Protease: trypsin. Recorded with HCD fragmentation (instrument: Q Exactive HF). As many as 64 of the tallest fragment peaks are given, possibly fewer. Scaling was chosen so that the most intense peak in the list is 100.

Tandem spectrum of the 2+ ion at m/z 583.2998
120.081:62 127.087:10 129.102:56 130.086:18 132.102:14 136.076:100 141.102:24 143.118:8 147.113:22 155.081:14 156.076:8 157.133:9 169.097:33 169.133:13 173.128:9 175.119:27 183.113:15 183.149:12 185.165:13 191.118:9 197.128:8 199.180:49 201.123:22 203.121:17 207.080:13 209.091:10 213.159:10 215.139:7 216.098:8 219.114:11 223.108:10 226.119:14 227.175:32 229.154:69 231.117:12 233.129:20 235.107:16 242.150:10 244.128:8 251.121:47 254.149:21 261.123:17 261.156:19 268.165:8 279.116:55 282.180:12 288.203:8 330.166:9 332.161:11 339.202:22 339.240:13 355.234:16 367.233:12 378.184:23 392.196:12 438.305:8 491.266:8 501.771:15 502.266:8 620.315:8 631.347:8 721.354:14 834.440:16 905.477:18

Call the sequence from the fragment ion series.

Neutral mass 1164.585 Da (precursor m/z 583.2998, 2+).

y series from the C-terminal end, starting value H2O + H+ (19.018):
y1 147.113: +128.095 = K
y2 261.156: +114.043 = N
y3 392.196: +131.040 = M
y4 491.266: +99.070 = V
y6 721.354: +230.088 = a gap consistent with E + T
y7 834.440: +113.086 = L/I
y8 905.477: +71.037 = A
Subtracting the last y ion from MH+: 260.12 = a gap consistent with L/I + M(+15.99), or P + Y

b ions, from the N-terminus, starting at a proton (1.007):
b2 261.123: +260.116 = a gap consistent with L/I + M(+15.99), or P + Y
b3 332.161: +71.038 = A

Result: <gap 260.116>AL<gap 230.088>VMNK, incomplete where a mass is shown. Any L could be I.

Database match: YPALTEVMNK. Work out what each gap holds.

- YP: calculated 260.116, observed 260.116
- TE: calculated 230.090, observed 230.088
Calculated mass 1164.585 Da; observed 1164.585 Da.

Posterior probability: 0.99
Peak identities:
147.113 → y1
261.156 → y2
392.196 → y3
491.266 → y4
721.354 → y6
834.440 → y7
905.477 → y8
501.771 → y9^2
261.123 → b2
332.161 → b3
129.102 → y1-H2O
130.086 → y1-NH3
244.128 → y2-NH3
233.129 → a2
282.180 → int(PAL)
330.166 → int(TEV)
136.076 → Imm-Y